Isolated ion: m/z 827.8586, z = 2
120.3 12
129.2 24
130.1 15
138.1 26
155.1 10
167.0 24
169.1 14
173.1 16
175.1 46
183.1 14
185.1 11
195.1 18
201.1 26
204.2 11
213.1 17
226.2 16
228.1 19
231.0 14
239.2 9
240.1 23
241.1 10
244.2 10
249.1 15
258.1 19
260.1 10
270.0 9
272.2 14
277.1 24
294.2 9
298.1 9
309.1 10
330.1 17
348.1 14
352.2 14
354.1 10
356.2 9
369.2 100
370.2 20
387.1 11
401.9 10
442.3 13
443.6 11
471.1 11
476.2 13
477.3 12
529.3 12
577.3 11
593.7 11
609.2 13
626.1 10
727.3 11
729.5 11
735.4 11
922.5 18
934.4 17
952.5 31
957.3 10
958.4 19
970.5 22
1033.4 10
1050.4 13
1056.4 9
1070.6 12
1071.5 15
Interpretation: EAFEQPQTSST[+79.9663]PPR
Posterior probability: 55%
Other candidates: EAFEQPQTS[+79.9663]STPPR - 20%; EAFEQPQTSS[+79.9663]TPPR - 20%
From protein: Dual specificity mitogen-activated protein kinase kinase 6 (Map2k6, P70236)
Taxon: Mus musculus
Measured neutral mass: 1653.703 Da
Assigned peaks (first sequence): 175.1 -> y1; 272.2 -> y2; 369.2 -> y3; 1050.4 -> y9; 201.1 -> b2; 348.1 -> b3; 352.2 -> y3-17; 727.3 -> y7-98; 952.5 -> y9-98; 1033.4 -> y9-17; 183.1 -> b2-18; 330.1 -> b3-18; 173.1 -> a2; 577.3 -> a5; 120.3 -> immonium F; 370.2 -> y3 M+1

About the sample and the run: Sample organism: Mus musculus. The instrument in this experiment was Orbitrap Fusion Lumos. Low-resolution MS/MS; allow 0.5 m/z on fragment masses.